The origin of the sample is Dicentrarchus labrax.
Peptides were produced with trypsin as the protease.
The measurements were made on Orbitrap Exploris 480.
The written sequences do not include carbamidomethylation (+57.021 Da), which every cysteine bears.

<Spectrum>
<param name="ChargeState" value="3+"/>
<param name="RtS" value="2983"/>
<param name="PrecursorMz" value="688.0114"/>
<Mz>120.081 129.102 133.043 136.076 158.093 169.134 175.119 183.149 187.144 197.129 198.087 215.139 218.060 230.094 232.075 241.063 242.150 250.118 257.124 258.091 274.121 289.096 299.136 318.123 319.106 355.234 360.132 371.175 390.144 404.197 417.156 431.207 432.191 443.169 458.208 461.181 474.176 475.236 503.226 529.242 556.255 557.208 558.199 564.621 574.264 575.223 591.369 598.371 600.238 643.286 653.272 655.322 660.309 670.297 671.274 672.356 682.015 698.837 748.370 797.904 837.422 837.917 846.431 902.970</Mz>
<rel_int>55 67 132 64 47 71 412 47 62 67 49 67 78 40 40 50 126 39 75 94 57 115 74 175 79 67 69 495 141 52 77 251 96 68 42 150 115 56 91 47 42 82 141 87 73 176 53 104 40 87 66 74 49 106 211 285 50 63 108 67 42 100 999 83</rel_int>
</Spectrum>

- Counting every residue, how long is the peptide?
  The peptide is 17 residues long.

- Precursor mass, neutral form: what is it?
  2061.012 Da; that is (m/z − 1.00728) times 3.

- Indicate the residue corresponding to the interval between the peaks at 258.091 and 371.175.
  It works out to 113.084, which fits leucine or isoleucine (L/I) (residue mass 113.084).

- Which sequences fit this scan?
  CPIPVVSGKECEDIFRR (prob. 0.99)

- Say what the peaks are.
  120.081 is imm(F), 133.043 is a1, 158.093 is y1-NH3, 169.134 is int PV-CO, 175.119 is y1, 197.129 is int PV, 230.094 is a2, 258.091 is b2, 371.175 is b3, 564.621 is y14(3+), 591.369 is y4, 655.322 is y10(2+), 682.015 is p-H2O(3+), 698.837 is y11(2+), 748.370 is y12(2+), 797.904 is y13(2+), 837.422 is y14-H2O(2+), 837.917 is y14-NH3(2+), 846.431 is y14(2+), 902.970 is y15(2+)